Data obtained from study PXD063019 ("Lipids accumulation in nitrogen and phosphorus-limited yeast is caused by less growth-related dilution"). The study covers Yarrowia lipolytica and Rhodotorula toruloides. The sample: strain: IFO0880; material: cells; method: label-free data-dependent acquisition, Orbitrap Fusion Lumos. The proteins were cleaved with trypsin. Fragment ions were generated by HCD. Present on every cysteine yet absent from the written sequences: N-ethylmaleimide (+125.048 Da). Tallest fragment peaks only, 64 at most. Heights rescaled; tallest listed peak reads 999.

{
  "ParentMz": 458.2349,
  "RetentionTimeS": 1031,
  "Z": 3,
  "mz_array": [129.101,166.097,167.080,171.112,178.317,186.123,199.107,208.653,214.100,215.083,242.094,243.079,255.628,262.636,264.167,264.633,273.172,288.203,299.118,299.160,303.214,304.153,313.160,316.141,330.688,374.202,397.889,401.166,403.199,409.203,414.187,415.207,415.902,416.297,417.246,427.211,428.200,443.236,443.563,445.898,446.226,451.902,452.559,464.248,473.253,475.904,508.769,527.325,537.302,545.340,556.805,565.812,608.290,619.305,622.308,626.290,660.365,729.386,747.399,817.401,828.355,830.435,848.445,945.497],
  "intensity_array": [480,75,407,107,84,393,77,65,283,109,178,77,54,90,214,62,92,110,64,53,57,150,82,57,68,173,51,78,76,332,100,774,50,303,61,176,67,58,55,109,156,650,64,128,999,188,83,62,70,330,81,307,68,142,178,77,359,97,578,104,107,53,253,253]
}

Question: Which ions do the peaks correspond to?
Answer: y2 = 303.214 | y3 = 416.297 | y3^2 = 208.653 | y4 = 545.340 | y4^2 = 273.172 | y5 = 660.365 | y5^2 = 330.688 | y6 = 747.399 | y6^2 = 374.202 | y7 = 848.445 | y8 = 945.497 | y8^2 = 473.253 | y9^2 = 537.302 | y10^2 = 565.812 | b2 = 243.079 | b4 = 428.200 | b6 = 626.290 | b8 = 828.355 | y1-18 = 129.101 | y4-18 = 527.325 | y4-18^2 = 264.167 | y6-18 = 729.386 | y7-18 = 830.435 | y8-18^2 = 464.248 | y10-18^2 = 556.805 | b6-18 = 608.290 | a2 = 215.083 | p-17^3 = 452.559 | internal-PT-28 = 171.112 | internal-GK = 186.123 | internal-PT = 199.107 | internal-PTSD = 401.166

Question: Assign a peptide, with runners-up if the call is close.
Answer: (pyro)-QMGKPTSDELRK (99%)

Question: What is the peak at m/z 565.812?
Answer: The m/z 565.812 peak is y10^2, meaning the last 10 residues (GKPTSDELRK), charge 2+.